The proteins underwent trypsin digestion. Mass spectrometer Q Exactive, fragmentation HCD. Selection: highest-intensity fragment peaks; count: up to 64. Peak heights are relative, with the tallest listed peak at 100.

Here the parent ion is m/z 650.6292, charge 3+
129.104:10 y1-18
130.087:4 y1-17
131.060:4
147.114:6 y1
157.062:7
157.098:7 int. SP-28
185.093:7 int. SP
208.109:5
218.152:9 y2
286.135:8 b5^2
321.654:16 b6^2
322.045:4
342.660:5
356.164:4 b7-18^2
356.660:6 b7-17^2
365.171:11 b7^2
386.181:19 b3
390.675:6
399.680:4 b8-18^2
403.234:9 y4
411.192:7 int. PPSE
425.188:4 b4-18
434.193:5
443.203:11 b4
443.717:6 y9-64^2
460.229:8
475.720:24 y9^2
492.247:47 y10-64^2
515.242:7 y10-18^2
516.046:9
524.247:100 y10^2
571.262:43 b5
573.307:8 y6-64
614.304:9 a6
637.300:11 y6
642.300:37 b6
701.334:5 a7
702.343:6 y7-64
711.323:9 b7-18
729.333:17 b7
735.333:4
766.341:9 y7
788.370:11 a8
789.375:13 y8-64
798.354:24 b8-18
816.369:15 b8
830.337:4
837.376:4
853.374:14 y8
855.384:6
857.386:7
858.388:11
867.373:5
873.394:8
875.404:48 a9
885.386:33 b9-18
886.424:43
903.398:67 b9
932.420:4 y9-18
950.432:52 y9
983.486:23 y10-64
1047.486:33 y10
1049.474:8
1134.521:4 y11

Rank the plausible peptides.
RNDGQASSSPPSESM[+15.9949]GQAK, firm, 99%

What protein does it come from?
Protein SLX4IP (SLX4IP, Q5VYV7), residues 205 to 223.